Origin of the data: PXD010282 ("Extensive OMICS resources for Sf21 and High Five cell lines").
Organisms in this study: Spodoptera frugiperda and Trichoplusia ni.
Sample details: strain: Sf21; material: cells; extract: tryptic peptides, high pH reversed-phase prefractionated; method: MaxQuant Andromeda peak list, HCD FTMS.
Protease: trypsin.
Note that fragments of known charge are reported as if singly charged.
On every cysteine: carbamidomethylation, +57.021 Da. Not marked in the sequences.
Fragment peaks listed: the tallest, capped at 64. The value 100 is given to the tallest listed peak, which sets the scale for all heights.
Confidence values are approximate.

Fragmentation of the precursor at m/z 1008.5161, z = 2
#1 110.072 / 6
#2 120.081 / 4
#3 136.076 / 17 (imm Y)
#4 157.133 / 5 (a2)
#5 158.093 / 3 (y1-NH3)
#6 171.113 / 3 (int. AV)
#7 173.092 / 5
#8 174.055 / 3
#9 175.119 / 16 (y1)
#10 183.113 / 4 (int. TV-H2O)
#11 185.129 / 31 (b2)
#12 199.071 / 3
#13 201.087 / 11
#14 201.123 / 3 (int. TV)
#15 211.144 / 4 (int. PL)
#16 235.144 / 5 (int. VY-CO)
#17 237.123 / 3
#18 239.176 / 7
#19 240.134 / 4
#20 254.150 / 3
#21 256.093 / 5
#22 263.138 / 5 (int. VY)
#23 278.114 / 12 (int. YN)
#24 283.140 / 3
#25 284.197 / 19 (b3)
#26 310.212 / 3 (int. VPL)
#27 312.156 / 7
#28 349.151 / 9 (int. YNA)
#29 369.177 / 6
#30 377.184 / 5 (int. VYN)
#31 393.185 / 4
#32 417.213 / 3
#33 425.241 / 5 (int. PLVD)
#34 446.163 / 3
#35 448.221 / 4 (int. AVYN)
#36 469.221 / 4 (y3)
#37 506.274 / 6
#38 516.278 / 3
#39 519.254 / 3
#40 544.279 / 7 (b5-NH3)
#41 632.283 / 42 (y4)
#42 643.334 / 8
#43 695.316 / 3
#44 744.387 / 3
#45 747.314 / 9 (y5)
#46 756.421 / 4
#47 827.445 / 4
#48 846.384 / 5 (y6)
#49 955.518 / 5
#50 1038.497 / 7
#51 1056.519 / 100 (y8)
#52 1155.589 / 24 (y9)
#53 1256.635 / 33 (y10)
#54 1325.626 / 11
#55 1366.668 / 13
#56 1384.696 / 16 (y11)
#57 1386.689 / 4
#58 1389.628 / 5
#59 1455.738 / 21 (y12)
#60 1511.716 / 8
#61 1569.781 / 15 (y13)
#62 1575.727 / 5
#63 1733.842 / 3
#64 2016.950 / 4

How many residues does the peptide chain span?
17 residues in total.

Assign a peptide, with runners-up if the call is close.
LAVYNAQTVPLVDYYMR (99%)

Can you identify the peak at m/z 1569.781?
The identity of the m/z 1569.781 peak is y13: the last 13 residues (NAQTVPLVDYYMR), charge 1+.